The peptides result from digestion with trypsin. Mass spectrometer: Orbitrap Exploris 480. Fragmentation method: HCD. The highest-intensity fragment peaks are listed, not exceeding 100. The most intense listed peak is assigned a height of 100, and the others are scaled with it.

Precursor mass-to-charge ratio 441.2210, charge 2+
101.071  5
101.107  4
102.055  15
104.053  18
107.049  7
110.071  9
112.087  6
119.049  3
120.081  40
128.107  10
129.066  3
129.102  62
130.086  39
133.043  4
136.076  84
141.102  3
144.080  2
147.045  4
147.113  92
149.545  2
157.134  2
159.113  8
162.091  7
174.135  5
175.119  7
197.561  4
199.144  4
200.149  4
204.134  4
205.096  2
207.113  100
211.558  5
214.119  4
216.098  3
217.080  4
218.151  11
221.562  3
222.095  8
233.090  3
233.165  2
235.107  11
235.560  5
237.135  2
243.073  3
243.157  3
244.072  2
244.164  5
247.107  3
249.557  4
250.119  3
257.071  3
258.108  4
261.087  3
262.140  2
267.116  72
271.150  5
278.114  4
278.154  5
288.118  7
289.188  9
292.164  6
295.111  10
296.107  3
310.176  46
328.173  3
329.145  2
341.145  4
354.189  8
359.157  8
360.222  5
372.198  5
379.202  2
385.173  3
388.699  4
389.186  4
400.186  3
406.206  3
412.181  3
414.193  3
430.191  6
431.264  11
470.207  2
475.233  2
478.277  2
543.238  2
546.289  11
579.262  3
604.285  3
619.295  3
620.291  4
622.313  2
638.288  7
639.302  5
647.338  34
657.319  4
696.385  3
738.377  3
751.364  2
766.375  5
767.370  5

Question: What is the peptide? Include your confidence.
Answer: SFTDAAAAK
Probability: 99%
Other contenders: none

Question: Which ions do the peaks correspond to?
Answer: 101.11 (immonium K) | 120.08 (immonium F) | 129.10 (y1-18) | 130.09 (y1-17) | 147.11 (y1) | 207.11 (a2) | 214.12 (int AAA) | 218.15 (y2) | 235.11 (b2) | 258.11 (int DAA) | 288.12 (int TDA) | 289.19 (y3) | 329.15 (int DAAA) | 359.16 (int TDAA) | 360.22 (y4) | 388.70 (y8-18^2) | 431.26 (y5) | 546.29 (y6) | 647.34 (y7)

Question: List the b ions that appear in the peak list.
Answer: b2.

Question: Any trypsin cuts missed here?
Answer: It has none.